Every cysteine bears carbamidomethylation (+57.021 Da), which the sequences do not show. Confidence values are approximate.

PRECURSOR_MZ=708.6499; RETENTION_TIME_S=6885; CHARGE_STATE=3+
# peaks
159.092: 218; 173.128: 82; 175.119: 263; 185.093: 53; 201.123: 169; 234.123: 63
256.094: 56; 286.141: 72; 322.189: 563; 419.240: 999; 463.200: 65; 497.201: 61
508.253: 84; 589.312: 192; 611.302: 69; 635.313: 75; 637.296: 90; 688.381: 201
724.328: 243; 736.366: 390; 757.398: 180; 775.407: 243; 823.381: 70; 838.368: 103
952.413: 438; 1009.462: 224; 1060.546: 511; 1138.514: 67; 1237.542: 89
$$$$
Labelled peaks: 159.092 immonium W, 175.119 y1, 322.189 y2, 419.240 y3, 463.200 internal-EFW, 635.313 y5, 736.366 y6, 823.381 b6, 1009.462 y9, 1138.514 y10
Match: TKEFWMYEGSETTDPFR
ID confidence: very strong
Modified residues: none | Chemical formula: C96H134N22O31S | Calculated mass: 2122.9306 Da | Bonds covered: 8 of 16 | Protein match: Carbonic anhydrase (cah-6, O02637) | Residues: 232-248 | Order not fixed by the main ion series: T1-M6, G9-E11, T13-D14

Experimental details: Sample origin: Caenorhabditis elegans. Proteins were digested with trypsin. The fragmentation method was HCD, and the measurements were made on Q Exactive HF.